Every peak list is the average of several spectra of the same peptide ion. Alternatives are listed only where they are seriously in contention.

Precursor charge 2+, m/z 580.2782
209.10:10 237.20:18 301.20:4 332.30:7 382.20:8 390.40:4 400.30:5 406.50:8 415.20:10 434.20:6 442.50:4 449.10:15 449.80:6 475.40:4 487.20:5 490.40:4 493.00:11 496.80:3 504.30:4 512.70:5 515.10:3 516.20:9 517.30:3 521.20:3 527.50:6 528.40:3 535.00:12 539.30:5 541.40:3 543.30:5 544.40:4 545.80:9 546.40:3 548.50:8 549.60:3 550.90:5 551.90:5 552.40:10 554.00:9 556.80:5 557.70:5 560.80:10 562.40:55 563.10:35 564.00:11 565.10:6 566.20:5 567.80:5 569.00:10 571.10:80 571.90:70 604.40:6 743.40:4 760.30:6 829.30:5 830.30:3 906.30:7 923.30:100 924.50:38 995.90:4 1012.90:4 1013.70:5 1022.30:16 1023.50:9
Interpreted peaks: a2 209.10; b2 237.20; b3-18 382.20; b3 400.30; y4-17 487.20; precursor-18^2 571.10; y6 760.30; y7-17 906.30; y7 923.30; y8 1022.30
Peptide: HVYQQNNEK
Confidence: 0.99
Other possibilities: n/a
Formula: C49H74N16O17; Intensity explained: 34%; Protein: tRNA (guanine(37)-N(1))-methyltransferase (trm5, Q8TFG7); Position in protein: 59-67; Species: Schizosaccharomyces pombe; Residues whose order the peaks leave open: Q4-K9

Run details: The specimen is from Schizosaccharomyces pombe. Frag. method: CID. Fragment m/z values are accurate only to about 0.5.